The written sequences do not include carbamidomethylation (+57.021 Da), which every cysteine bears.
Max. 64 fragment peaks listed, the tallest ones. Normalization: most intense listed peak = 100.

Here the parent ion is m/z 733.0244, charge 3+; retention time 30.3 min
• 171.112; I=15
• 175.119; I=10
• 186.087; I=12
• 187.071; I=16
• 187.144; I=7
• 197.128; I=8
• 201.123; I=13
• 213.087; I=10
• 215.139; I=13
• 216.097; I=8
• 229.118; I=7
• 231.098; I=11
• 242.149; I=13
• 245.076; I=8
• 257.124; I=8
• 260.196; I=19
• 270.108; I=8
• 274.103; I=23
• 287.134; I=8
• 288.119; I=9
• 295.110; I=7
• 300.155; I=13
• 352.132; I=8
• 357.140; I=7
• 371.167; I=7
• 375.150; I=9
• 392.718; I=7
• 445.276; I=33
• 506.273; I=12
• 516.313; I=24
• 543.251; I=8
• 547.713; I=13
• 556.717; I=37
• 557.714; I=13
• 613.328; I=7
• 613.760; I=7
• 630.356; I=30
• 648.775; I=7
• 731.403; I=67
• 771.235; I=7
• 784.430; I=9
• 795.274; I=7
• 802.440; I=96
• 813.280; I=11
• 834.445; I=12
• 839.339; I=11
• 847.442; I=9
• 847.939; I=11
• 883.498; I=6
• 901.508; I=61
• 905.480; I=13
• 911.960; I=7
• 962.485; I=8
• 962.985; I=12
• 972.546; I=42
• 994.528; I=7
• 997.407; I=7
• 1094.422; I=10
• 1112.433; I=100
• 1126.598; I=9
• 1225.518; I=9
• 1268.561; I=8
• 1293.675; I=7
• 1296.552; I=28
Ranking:
1. SGETEDATIADIAVATNAGQIK with a sodium ion in place of a proton (+21.982 Da); the site is not settled - high
Protein: Enolase (eno, A3DBQ5) | Protein positions: 371-392 | Measured neutral mass: 2196.051 Da
Matched peaks:
int AV	171.112
int NA	186.087
int GE	187.071
int TI-CO	187.144
int TI-H2O	197.128
int DI-CO	201.123
int ET-H2O	213.087
int TI	215.139
int TN	216.097
int DI	229.118
int ET	231.098
int QI	242.149
int AGQ	257.124
y2	260.196
int GET-H2O	270.108
b3	274.103
int ATN	287.134
int GET	288.119
int IAD	300.155
b4-H2O	357.140
int NAGQ	371.167
b4	375.150
y8-H2O 2+	392.718
y4	445.276
y5	516.313
y6-NH3	613.328
y6	630.356
y7	731.403
y8-H2O	784.430
b8-H2O	795.274
y8	802.440
b8	813.280
y17 2+	847.442
y17 2+ isotope	847.939
y9-H2O	883.498
y9	901.508
y18 2+	911.960
y19 2+	962.485
y19 2+ isotope	962.985
y10	972.546
b10	997.407
b11-H2O	1094.422
b11	1112.433
b12	1225.518
a13	1268.561
b13	1296.552

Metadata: Sample conditions: organism: SEM1b microbial consortium (Ruminiclostridium thermocellum, Coprothermobacter proteolyticus, Methanothermobacter thermautotrophicus and others); material: cells from culture; medium: spruce cellulose medium; time: 18 h. The enzyme used for digestion was trypsin. Fragmentation was carried out by HCD, with Q Exactive as the instrument.